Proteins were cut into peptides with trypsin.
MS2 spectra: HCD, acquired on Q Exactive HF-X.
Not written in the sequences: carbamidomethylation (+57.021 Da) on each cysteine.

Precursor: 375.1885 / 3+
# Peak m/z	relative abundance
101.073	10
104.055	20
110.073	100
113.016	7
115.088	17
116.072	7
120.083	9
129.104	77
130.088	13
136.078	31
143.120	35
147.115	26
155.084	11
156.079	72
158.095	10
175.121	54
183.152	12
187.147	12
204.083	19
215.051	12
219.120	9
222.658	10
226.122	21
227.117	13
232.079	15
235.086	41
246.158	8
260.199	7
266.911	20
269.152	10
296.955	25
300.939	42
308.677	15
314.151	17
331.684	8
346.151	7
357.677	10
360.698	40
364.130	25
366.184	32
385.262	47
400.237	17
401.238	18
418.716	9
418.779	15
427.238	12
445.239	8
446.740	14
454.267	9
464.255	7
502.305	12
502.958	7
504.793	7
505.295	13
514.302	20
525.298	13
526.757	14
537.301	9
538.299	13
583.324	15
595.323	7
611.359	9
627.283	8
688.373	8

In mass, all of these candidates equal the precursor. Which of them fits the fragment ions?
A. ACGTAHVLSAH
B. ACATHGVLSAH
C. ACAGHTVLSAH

Result: B, ACATHGVLSAH. Number of matched b and y ions: 7 for A, 9 for B and 7 for C.

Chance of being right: 99%
Peak annotations: y1 at 156.079 | y2 at 227.117 | y3 at 314.151 | y4 at 427.238 | y6 at 583.324 | y7^2+ at 360.698 | y9^2+ at 446.740 | y10^2+ at 526.757 | b2 at 232.079 | a2 at 204.083 | Imm-H at 110.073